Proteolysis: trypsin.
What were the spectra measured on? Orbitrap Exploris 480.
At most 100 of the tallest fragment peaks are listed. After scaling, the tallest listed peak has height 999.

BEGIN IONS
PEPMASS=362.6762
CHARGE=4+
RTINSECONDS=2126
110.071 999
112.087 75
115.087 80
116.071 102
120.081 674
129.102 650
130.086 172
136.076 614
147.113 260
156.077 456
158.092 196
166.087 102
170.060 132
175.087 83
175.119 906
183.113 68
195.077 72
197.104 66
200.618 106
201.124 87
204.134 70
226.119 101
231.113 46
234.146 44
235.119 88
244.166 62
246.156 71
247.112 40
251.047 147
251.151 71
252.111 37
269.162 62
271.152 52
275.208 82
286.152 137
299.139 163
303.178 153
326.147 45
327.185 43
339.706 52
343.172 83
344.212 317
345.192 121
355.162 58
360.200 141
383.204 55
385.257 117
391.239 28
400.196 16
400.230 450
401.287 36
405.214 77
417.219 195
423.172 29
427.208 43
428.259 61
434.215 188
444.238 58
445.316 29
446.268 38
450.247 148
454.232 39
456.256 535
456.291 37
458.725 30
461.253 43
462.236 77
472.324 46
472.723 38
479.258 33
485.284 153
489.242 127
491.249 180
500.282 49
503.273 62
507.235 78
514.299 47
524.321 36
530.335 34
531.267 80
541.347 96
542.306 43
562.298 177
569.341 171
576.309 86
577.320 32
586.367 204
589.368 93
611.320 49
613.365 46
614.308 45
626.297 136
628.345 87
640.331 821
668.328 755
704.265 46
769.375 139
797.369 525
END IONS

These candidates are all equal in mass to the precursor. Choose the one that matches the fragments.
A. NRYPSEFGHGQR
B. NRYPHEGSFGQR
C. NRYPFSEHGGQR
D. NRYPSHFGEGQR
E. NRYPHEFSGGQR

E, peptide NRYPHEFSGGQR.

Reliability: 0.99
Peak identities: imm H (110.07); imm R-NH3 (112.09); imm F (120.08); imm Y (136.08); y1-NH3+ (158.09); y1+ (175.12); b2+ (271.15); y2-NH3+ (286.15); y2+ (303.18); y3-NH3+ (343.17); y3+ (360.20); y4-NH3+ (400.20); y4+ (417.22); b3+ (434.22); b7++ (472.72); a4+ (503.27); b8-H2O++ (507.24); b4+ (531.27); a5+ (640.33); b5+ (668.33); a6+ (769.38); b6+ (797.37)